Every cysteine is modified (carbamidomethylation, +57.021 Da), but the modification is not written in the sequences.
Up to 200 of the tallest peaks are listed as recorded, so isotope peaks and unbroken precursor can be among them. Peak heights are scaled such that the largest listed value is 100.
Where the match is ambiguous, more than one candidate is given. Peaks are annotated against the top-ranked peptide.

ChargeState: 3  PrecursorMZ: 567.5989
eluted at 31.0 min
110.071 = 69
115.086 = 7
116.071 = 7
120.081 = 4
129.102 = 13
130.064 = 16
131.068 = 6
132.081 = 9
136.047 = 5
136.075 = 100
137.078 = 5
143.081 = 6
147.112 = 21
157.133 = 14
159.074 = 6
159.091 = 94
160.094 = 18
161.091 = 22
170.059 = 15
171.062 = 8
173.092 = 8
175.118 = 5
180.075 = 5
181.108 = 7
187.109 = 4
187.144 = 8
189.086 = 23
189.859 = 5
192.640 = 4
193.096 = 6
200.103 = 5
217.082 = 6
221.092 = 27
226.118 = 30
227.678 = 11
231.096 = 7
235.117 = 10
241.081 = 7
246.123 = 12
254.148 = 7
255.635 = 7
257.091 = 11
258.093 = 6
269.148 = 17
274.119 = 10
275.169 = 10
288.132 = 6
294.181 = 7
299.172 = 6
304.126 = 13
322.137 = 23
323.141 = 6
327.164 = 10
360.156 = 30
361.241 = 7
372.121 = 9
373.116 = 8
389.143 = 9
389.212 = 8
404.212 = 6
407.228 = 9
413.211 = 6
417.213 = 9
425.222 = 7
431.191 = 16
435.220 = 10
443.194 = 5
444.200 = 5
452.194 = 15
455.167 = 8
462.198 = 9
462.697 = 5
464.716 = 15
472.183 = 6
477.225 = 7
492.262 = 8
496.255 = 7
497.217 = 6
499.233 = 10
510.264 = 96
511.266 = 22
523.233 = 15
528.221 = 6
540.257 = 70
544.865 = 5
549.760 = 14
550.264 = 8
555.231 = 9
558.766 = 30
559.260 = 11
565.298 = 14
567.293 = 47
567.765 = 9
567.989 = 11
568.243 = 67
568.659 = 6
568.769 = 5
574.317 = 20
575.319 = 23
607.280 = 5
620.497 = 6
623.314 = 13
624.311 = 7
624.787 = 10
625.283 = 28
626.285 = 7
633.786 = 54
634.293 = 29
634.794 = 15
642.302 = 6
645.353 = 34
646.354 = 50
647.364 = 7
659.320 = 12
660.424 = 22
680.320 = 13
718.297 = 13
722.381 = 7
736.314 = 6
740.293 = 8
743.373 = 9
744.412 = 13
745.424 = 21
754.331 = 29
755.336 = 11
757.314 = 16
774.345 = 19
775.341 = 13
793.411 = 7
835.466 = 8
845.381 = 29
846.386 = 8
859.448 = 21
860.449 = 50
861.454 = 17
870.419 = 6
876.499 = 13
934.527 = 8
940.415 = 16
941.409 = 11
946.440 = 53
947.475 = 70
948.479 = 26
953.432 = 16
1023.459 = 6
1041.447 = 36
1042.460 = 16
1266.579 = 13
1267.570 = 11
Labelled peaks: y1+ +K 147.112, y3+ +HE 413.211, y4+ +P 510.264, y4++ 255.635, y5+ +D 625.283, y6+ +E 754.331, y7+ +W 940.415, y8+ +T 1041.447, y10+ +PQ 1266.579, y10++ 633.786, b2+ +YG 221.092, b3+ +T 322.137, b4+ +L 435.220, b8+ 947.475, y1-H2O+ 129.102, y4-H2O+ 492.262, y5-H2O+ 607.280, y6-H2O+ 736.314, y7-NH3++ 462.198, y8-H2O+ 1023.459, y10-H2O++ 624.787, b3-H2O+ 304.126, b4-H2O+ 417.213, b7-H2O+ 743.373, a2+ 193.096, a4+ 407.228, int(PQT) 327.164, int(PQTWED) 757.314, imm H 110.071, imm Y 136.075, imm W 159.091, imm Y iso1 137.078, imm W iso1 160.094, b3+ iso1 323.141, y7-NH3++ iso1 462.697, y4+ iso1 511.266, y5+ iso1 626.285, y10++ iso1 634.293, y10++ iso2 634.794, y6+ iso1 755.336, b8+ iso1 948.479
Best candidate: YGTLPQTWEDPHEK (0.99)
Mods: none
Mass error: -5.5 ppm
Share of listed intensity explained: 40%
Backbone bonds with an ion: 10 of 13
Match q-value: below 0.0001
From protein: Inorganic pyrophosphatase 2, mitochondrial (PPA2, Q9H2U2)
Species: Homo sapiens
Residues the ladder does not order: Y1-G2, P5-Q6, H12-E13

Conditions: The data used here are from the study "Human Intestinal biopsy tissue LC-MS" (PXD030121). Origin (species): Homo sapiens. Protease used: trypsin. Peptides were fragmented with HCD and the spectra were recorded on Orbitrap Exploris 480.